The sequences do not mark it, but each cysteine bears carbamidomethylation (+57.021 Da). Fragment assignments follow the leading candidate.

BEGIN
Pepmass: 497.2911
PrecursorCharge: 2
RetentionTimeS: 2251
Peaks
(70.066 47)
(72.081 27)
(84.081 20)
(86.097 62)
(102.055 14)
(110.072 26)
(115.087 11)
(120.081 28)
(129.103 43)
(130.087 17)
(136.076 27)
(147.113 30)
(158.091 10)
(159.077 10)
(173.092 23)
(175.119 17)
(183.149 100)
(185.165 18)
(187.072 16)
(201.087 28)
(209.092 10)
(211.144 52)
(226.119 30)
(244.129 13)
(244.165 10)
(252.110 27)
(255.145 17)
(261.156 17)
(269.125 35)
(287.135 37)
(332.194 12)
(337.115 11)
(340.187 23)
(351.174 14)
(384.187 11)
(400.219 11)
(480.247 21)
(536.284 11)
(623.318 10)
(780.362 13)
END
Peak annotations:
imm(L/I) 86.097
imm(P) 70.066
y1-18 129.103
y1 147.113
b2 201.087
imm(V) 72.081
imm(H) 110.072
a2 173.092
imm(K-17) 84.081
y1-17 130.087
imm(E) 102.055
y2 244.165
Putative peptide: AEVTLVHPK, good, 90%
Calculated mass: 992.5655 Da
Precursor error: +2.2 ppm
Intensity explained: 36%
Bonds covered: 3 of 8
Species: Caenorhabditis elegans
Residues whose order the peaks leave open: A1-E2, V3-H7

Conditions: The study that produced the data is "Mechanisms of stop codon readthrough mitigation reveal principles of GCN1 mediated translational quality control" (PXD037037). The study covers Caenorhabditis elegans and Homo sapiens. The peptides come from proteins digested with trypsin. Precursors were fragmented using HCD; instrument: Q Exactive HF.